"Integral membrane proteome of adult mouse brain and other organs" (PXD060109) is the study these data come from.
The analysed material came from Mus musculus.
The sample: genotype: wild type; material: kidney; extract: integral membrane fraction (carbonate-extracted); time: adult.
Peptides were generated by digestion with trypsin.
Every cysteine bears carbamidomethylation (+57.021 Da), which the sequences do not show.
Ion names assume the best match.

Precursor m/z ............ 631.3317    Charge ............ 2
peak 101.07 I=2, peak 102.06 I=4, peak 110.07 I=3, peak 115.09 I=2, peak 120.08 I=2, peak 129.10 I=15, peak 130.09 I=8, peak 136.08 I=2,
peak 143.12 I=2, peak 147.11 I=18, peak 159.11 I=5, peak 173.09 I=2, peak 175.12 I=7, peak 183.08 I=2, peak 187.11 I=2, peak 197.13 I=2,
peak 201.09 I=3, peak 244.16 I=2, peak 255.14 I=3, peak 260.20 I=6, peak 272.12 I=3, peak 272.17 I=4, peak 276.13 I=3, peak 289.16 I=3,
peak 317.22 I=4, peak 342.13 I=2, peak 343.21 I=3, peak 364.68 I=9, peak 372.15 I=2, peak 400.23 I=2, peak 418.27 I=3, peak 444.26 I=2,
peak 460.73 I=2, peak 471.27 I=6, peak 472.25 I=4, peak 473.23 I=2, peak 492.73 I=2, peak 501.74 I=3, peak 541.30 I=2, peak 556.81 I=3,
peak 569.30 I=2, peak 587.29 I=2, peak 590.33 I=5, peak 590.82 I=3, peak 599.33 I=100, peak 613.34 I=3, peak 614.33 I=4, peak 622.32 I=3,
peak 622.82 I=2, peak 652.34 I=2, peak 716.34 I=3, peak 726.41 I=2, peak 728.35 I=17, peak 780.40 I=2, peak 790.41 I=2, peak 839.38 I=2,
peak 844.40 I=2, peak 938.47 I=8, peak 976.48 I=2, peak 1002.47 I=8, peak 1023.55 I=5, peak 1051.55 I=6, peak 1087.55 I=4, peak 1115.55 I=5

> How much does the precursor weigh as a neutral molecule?
Subtract 1.00728 from the m/z and multiply the result by 2: 1260.649 Da.

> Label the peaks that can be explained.
y1 +K = 147.11, y2 +I = 260.20, y3 +G = 317.22, y4 +T = 418.27, y7 +PM(+15.99)Q = 790.41, b2 +SV = 187.11, b3 +R = 343.21, b4 +E = 472.25, b5 +P = 569.30, b6 +M(+15.99) = 716.34, b7 +Q = 844.40, b8^2 +T = 473.23, b9 +G = 1002.47, b9^2 = 501.74, b10 +I = 1115.55, y1-18 = 129.10, y1-17 = 130.09, b6-64 = 652.34, b9-64 = 938.47, b9-18^2 = 492.73, b10-64 = 1051.55, a2 = 159.11, a4 = 444.26, a10 = 1087.55, prec-64^2 = 599.33, prec-18^2 = 622.32, prec-17^2 = 622.82, imm Q = 101.07, imm E = 102.06

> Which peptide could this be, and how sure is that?
1) SVREPM(+15.99)QTGIK (0.95)

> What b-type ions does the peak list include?
b2, b3, b4, b5, b6, b7, b8, b9 and b10.

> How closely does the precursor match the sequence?
Against the calculated m/z of 631.3321, the error is -0.6 ppm.

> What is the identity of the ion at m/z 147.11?
At m/z 147.11 the ion is y1, which denotes the last residue (K), charge 1+.